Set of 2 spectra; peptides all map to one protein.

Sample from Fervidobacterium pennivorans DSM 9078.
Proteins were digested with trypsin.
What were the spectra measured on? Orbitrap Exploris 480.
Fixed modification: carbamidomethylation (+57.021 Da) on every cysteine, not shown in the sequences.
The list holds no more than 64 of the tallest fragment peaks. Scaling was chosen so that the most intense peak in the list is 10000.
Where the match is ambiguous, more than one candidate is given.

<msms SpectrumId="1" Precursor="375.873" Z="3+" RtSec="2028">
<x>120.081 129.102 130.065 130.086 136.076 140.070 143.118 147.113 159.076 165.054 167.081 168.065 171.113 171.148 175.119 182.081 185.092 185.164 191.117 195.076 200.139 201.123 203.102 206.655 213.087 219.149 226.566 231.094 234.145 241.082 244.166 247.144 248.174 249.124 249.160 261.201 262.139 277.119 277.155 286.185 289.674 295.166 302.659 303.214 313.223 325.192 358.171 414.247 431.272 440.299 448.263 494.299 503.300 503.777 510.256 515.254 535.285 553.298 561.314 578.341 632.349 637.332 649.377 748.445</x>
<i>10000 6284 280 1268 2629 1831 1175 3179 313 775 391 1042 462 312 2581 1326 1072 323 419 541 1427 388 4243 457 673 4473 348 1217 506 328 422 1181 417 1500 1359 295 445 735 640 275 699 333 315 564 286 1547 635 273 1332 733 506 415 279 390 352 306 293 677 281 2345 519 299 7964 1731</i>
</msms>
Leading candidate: TEFVAFQKR
Confidence: high, 99%
Alternatives: -
Assigned peaks: 120.081 [imm. F]; 649.377 [y5]; 219.149 [internal FV-CO]; 203.102 [a2]; 175.119 [y1]; 578.341 [y4]; 748.445 [y6]; 325.192 [y5²⁺]; 249.124 [internal EF-CO]; 431.272 [y3]; 247.144 [internal FV]; 143.118 [internal VA-CO]; 277.119 [internal EF]; 289.674 [y4²⁺]; 213.087 [b2-H2O]; 303.214 [y2]; 632.349 [y5-NH3]; 448.263 [y7²⁺]; 171.113 [internal VA]; 503.777 [y8-H2O²⁺]; 561.314 [y4-NH3]; 286.185 [y2-NH3]; 414.247 [y3-NH3]

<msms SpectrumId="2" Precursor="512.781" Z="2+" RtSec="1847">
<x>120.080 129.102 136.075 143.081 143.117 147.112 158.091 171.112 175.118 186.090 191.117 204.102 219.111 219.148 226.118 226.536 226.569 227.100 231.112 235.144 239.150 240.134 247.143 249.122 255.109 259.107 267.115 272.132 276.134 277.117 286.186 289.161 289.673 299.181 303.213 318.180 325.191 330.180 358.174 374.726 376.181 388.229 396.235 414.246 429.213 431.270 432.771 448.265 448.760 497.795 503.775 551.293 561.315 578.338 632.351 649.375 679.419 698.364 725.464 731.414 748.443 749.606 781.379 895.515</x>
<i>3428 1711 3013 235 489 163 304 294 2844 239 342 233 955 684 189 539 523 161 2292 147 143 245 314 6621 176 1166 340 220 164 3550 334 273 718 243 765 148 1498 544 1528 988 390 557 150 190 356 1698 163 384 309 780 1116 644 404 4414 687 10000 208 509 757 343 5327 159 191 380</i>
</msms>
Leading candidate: EFVAFQKR
Confidence: high, 99%
Alternatives: -
Assigned peaks: 649.375 [y5]; 249.122 [a2]; 748.443 [y6]; 578.338 [y4]; 277.117 [b2]; 120.080 [imm. F]; 175.118 [y1]; 431.270 [y3]; 358.174 [b3-H2O]; 325.191 [y5²⁺]; 259.107 [b2-H2O]; 503.775 [precursor-H2O²⁺]; 374.726 [y6²⁺]; 219.111 [internal AF]; 303.213 [y2]; 289.673 [y4²⁺]; 632.351 [y5-NH3]; 219.148 [internal FV-CO]; 143.117 [internal VA-CO]; 561.315 [y4-NH3]; 376.181 [b3]; 895.515 [y7]; 429.213 [b4-H2O]; 731.414 [y6-NH3]; 191.117 [internal AF-CO]; 286.186 [y2-NH3]; 247.143 [internal FV]; 158.091 [y1-NH3]; 171.112 [internal VA]; 414.246 [y3-NH3]; 276.134 [internal FQ]; 318.180 [internal FVA]

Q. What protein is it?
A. Peroxiredoxin (Ferpe_1805, H9UEB5).

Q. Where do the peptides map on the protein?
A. TEFVAFQKR (48-56), EFVAFQKR (49-56).

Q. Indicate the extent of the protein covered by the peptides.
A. The protein has 212 residues and they cover 9 of them (4%).